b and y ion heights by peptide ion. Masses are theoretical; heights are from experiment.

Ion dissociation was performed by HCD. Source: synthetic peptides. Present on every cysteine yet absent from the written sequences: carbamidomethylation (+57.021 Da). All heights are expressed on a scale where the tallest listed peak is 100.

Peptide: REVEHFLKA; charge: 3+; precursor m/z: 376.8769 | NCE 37
[218.150, 25] (y2)
[286.151, 33] (b2)
[308.184, 1] (y5++)
[326.164, 81] (b5++)
[331.234, 4] (y3)
[385.219, 26] (b3)
[399.698, 7] (b6++)
[478.302, 2] (y4)
[514.262, 100] (b4)
[651.321, 48] (b5)
[798.389, 3] (b6)

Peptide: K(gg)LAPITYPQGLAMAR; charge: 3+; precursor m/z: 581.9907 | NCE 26
[175.119, 1] (y1)
[356.229, 3] (b2)
[369.729, 3] (b6++)
[373.703, 1] (y7++)
[377.197, 3] (y3)
[422.229, 100] (y8++)
[427.266, 8] (b3)
[448.234, 7] (y4)
[451.261, 1] (b7++)
[503.761, 12] (y9++)
[524.319, 1] (b4)
[561.318, 5] (y5)
[592.327, 2] (b10++)
[618.339, 29] (y6)
[637.403, 8] (b5)
[659.353, 3] (y12++)
[738.451, 29] (b6)
[746.398, 14] (y7)
[843.451, 62] (y8)
[901.514, 45] (b7)
[1006.514, 3] (y9)
[1107.562, 1] (y10)

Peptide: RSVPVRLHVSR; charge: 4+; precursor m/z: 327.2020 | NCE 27
[175.119, 18] (y1)
[181.113, 4] (y3++)
[244.140, 33] (b2)
[249.643, 2] (y4++)
[262.151, 39] (y2)
[315.863, 5] (b8+++)
[321.866, 26] (y8+++)
[343.209, 26] (b3)
[348.219, 29] (b6++)
[361.219, 30] (y3)
[384.235, 12] (y6++)
[404.761, 13] (b7++)
[433.770, 33] (y7++)
[473.291, 39] (b8++)
[482.296, 100] (y8++)
[498.278, 4] (y4)
[539.330, 2] (b5)
[611.362, 5] (y5)

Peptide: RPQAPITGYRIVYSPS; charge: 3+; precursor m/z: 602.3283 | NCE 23
[203.103, 54] (y2)
[275.658, 2] (b5++)
[290.135, 9] (y3)
[382.724, 1] (b7++)
[453.198, 1] (y4)
[570.817, 2] (b10++)
[627.359, 2] (b11++)
[663.394, 2] (b6)
[676.893, 13] (b12++)
[758.425, 27] (b13++)
[801.941, 100] (b14++)

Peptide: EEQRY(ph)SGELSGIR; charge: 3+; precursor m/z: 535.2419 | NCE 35
[175.119, 21] (y1)
[216.632, 1] (y4++)
[259.092, 2] (b2)
[288.203, 3] (y2)
[345.224, 25] (y3)
[432.257, 100] (y4)
[543.252, 2] (b4)
[545.341, 50] (y5)
[609.287, 9] (y10++)
[674.383, 10] (y6)
[731.405, 19] (y7)
[737.838, 2] (y12++)
[818.437, 5] (y8)
[930.335, 5] (b7)
[1059.378, 8] (b8)